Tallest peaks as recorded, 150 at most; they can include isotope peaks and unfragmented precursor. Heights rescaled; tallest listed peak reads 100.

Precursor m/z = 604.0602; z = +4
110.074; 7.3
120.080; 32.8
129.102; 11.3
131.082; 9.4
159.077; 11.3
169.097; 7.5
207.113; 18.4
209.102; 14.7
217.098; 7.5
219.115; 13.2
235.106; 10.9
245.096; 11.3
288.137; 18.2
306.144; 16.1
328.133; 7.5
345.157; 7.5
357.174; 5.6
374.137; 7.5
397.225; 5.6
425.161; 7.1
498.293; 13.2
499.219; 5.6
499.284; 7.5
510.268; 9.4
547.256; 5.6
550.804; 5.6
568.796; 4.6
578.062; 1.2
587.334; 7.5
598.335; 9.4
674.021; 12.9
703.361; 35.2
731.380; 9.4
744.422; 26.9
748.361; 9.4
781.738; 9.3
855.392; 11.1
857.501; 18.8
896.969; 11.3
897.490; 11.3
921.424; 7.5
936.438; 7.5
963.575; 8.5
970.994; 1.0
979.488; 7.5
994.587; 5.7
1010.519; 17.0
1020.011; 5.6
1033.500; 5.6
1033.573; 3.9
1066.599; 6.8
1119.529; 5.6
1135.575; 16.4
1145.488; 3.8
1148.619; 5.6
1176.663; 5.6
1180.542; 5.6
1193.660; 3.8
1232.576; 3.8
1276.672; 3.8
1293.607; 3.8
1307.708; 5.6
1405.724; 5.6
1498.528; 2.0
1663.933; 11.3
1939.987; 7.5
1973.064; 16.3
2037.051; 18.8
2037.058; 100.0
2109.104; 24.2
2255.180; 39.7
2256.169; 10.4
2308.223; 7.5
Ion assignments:
Imm-F	120.080
y1-H2O+	129.102
a2+	131.082
b2+	159.077
b3-H2O+	288.137
b3+	306.144
int. EVQ	357.174
int. PM[Oxidation]E	374.137
y4-NH3+	499.284
y15+++	598.335
y18+++	703.361
y6+	744.422
y7+	857.501
y15++	896.969
y8+	994.587
y17-NH3++	1010.519
y10+	1193.660
y11+	1307.708
y14+	1663.933
y16+	1939.987
y17+	2037.051
y19+	2255.180
y19+ iso1	2256.169
Ranked matches:
- ASFAPM[Oxidation]EDKLNQAHIEVQQLK	confident, 99%
Mass error: +0.4 ppm | Bond coverage: 11 of 20 | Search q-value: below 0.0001 | Residues whose order the peaks leave open: A1-S2, D8-L10, Q12-A13, E16-K21

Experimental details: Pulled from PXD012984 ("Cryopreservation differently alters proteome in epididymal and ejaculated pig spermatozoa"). The specimen is from Sus scrofa domesticus. Conditions of this sample: material: spermatozoa. Peptides were produced with trypsin as the protease. Analysis was carried out on TripleTOF 5600.